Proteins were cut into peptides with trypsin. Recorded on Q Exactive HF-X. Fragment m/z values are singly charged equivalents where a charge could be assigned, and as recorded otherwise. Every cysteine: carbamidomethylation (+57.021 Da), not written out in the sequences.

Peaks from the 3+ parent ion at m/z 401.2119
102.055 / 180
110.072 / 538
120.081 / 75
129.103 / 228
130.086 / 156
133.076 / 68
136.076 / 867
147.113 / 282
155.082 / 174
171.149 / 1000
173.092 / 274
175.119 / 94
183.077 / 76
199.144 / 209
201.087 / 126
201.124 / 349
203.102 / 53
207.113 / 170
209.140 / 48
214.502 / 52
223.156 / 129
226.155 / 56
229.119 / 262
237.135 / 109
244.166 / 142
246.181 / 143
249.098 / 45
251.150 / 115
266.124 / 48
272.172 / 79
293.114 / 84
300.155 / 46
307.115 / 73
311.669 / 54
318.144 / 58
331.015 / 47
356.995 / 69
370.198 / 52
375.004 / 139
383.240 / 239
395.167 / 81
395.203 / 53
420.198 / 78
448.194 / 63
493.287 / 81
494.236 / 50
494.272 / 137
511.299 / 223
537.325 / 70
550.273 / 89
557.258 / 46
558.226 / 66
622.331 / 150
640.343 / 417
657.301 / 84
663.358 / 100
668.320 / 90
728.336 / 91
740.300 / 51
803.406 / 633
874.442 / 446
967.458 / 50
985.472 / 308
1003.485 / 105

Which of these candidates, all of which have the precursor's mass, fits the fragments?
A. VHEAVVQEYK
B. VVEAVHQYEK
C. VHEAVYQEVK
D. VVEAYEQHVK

VVEAYEQHVK, option D. Matching b and y ions: 2 for A, 5 for B, 3 for C and 9 for D.

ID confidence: confident
Peaks accounted for:
102.055,Imm-E
110.072,Imm-H
129.103,y1-H2O
130.086,y1-NH3
136.076,Imm-Y
147.113,y1
171.149,a2
173.092,int. EA-CO
183.077,int. EA-H2O
199.144,b2
201.087,int. EA
201.124,int. VE-CO
209.140,int. HV-CO
229.119,int. VE
237.135,int. HV
246.181,y2
266.124,int. QH
293.114,int. YE
300.155,int. VEA
311.669,y5-H2O²⁺
383.240,y3
395.167,int. EQH
493.287,y4-H2O
494.236,int. EQHV
494.272,y4-NH3
511.299,y4
622.331,y5-H2O
640.343,y5
803.406,y6
874.442,y7
985.472,y8-H2O
1003.485,y8